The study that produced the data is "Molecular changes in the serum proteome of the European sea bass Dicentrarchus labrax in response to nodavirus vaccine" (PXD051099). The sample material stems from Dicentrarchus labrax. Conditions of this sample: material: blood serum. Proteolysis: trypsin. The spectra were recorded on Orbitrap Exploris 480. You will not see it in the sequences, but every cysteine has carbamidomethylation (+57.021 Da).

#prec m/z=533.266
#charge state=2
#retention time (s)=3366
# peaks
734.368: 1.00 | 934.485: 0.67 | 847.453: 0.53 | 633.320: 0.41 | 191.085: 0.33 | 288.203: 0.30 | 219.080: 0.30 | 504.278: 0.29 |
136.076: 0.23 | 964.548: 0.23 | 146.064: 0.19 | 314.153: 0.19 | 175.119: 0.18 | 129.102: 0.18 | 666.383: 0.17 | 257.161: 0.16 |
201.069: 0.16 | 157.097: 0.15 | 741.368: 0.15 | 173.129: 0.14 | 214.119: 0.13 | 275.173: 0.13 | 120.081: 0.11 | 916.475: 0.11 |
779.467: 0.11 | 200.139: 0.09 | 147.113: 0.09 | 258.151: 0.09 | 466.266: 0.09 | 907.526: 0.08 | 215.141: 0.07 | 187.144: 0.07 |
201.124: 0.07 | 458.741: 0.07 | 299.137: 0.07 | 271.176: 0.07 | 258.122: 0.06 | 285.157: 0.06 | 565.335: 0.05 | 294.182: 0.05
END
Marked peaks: int SL-CO = 173.13; y1 = 175.12; int LT-CO = 187.14; a2 = 191.09; b2-H2O = 201.07; int SL = 201.12; int LT = 215.14; b2 = 219.08; y2-NH3 = 271.18; y2 = 288.20; b3-H2O = 314.15; y8-H2O++ = 458.74; y4 = 504.28; y5 = 633.32; y6 = 734.37; y7 = 847.45; y8-H2O = 916.48; y8 = 934.49
Match: MSLTESELR
Posterior probability: 0.99
Monoisotopic mass: 1064.5172 Da; Explained intensity: 65%; Bonds covered: 7 of 8; Source protein: LRRCT domain-containing protein (LOC127367924, A0A8C4H426); Residues: 321-329; Measured neutral mass: 1064.517 Da; Peptide ends: one end was not made by the enzyme